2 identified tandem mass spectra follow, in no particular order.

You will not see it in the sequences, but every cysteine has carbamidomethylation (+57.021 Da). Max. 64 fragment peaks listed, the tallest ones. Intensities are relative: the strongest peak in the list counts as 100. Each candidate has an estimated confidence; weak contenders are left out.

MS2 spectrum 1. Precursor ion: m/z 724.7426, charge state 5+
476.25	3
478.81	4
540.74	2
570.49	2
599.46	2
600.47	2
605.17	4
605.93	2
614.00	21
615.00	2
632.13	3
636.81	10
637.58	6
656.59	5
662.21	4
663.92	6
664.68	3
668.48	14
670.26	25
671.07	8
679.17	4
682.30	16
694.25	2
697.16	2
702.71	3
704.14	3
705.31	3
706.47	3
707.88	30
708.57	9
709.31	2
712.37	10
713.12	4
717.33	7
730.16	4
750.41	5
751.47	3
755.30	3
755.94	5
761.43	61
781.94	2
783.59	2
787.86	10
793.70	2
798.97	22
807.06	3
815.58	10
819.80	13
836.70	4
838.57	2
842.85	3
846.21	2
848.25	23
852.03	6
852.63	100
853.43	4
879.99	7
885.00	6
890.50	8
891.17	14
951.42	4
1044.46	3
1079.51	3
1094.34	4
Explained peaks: 761.43 = y6; 707.88 = y19+++; 670.26 = y18+++ or b11++; 798.97 = y21+++; 614.00 = b10++; 951.42 = b8; 1079.51 = b9
Best hit: DVMQNHLLQM(+15.99)LCLVAM(+15.99)EKPASTNSDDVRDEK
P(correct): 0.85

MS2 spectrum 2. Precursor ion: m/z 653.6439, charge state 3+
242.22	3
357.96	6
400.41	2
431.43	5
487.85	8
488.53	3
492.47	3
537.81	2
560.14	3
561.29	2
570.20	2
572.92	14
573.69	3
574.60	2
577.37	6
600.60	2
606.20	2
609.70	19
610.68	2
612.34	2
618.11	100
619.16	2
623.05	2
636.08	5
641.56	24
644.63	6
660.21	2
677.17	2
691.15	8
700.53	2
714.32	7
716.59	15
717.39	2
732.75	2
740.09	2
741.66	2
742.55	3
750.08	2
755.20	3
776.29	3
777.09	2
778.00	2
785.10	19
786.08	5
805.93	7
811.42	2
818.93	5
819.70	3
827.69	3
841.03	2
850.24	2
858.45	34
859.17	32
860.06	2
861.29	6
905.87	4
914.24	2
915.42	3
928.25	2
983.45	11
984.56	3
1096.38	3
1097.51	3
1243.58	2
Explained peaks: 641.56 = b5; 714.32 = y6; 861.29 = y7; 577.37 = y5; 431.43 = y7++
Best hit: QQLRDAEEQM(+15.99)HGMKNK
P(correct): 0.90

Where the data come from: The sample analysed here came from Homo sapiens. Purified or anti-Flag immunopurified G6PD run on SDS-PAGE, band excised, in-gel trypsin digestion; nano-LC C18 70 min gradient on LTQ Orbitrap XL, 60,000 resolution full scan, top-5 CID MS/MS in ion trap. Peptides were produced with trypsin as the protease. Fragment ions were generated by CID. Fragment masses are of low resolution, good to about 0.5 m/z.